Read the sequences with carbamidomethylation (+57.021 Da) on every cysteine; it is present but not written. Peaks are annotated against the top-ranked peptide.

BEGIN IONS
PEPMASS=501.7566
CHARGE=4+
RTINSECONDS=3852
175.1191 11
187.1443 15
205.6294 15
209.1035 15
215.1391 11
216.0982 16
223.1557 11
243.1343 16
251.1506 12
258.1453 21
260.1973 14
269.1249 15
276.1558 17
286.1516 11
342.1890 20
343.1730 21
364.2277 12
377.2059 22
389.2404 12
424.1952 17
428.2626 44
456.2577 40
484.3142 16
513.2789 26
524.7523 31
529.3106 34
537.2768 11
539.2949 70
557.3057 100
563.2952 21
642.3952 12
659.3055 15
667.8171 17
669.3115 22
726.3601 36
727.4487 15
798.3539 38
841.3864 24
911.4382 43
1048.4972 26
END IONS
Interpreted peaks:
| m/z | ion |
|---|---|
| 276.1558 | y2 +EK |
| 377.2059 | y3 +T |
| 669.3115 | y5 +YE |
| 798.3539 | y6 +E |
| 911.4382 | y7 +I |
| 1048.4972 | y8 +H |
| 524.7523 | y8^2 |
| 667.8171 | y11^2 +NTA |
| 286.1516 | b2 +ER |
| 343.1730 | b3 +G |
| 456.2577 | b4 +I |
| 557.3057 | b5 +T |
| 258.1453 | y2-H2O |
| 659.3055 | y11-NH3^2 |
| 269.1249 | b2-NH3 |
| 539.2949 | b5-H2O |
| 428.2626 | a4 |
| 529.3106 | a5 |
| 187.1443 | int IT-CO |
| 209.1035 | int AH |
| 215.1391 | int IT |
| 216.0982 | int NT |
| 223.1557 | int HI-CO |
| 243.1343 | int IE |
| 251.1506 | int HI |
| 424.1952 | int NTAH |
What it could be:
1. ERGITINTAHIEYETEK [99%]
Share of listed intensity explained: 74%
Cleavages seen: 11 of 16
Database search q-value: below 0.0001
From protein: Elongation factor Tu (tuf, Q8R603)
Neutral mass: 2002.997 Da
Order not shown by the fragments: E1-R2, N7-A9, Y13-E14, E16-K17

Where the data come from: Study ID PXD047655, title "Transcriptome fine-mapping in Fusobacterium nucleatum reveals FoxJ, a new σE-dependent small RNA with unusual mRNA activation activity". The sample was obtained from Fusobacterium nucleatum subsp. nucleatum ATCC 23726. Experimental condition: strain: ATCC 23726; material: cells; genome: NZ_CP028109.1. Proteolysis was carried out with trypsin. For these measurements the instrument was Orbitrap Fusion and fragmentation was done by HCD.